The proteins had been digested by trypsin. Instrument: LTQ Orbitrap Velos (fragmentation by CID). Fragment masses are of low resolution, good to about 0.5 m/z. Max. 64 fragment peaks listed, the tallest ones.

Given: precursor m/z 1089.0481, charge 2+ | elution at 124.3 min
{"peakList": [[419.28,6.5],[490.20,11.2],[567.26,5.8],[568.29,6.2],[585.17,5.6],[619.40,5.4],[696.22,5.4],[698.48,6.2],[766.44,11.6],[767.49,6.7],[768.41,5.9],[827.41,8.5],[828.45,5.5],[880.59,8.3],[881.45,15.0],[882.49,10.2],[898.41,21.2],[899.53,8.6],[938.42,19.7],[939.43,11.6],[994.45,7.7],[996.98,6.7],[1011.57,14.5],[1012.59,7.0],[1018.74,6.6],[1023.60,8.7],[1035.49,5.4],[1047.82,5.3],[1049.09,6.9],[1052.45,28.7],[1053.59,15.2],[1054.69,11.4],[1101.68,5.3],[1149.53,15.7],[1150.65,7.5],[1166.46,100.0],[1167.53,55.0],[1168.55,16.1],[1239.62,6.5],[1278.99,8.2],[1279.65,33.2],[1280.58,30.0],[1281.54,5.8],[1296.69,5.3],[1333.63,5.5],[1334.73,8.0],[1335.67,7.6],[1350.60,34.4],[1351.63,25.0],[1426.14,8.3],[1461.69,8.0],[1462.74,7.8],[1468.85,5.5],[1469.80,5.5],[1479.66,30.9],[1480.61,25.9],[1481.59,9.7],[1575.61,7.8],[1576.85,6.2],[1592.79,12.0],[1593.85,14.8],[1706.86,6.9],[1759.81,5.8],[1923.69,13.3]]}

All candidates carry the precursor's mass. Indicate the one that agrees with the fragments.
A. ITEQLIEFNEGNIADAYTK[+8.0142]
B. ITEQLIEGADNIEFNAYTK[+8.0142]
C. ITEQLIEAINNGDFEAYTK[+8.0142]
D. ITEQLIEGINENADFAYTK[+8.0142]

Candidate C. Ion matches (b and y): 8 for A, 9 for B, 19 for C and 9 for D.

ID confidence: 0.99
Fragment assignments:
y3	419.28
y4	490.20
y5	619.40
y6	766.44
y8	938.42
y9	1052.45
y10	1166.46
y11	1279.65
y12	1350.60
y13	1479.66
y14	1592.79
b5	585.17
b6	698.48
b7	827.41
b8	898.41
b9	1011.57
b11	1239.62
b12	1296.69
y9-NH3	1035.49
y10-NH3	1149.53
y12-NH3	1333.63
y13-H2O	1461.69
y18-H2O++	1023.60
b5-H2O	567.26
b5-NH3	568.29
b8-H2O	880.59
b9-NH3	994.45
b8-NH3 or y7	881.45
y6 iso1	767.49
b7 iso1	828.45
b8 iso1	899.53
y8 iso1	939.43
b9 iso1	1012.59
y9 iso1	1053.59
y10-NH3 iso1	1150.65
y10 iso1	1167.53
y11 iso1	1280.58
y12 iso1	1351.63
y13 iso1	1480.61
y14 iso1	1593.85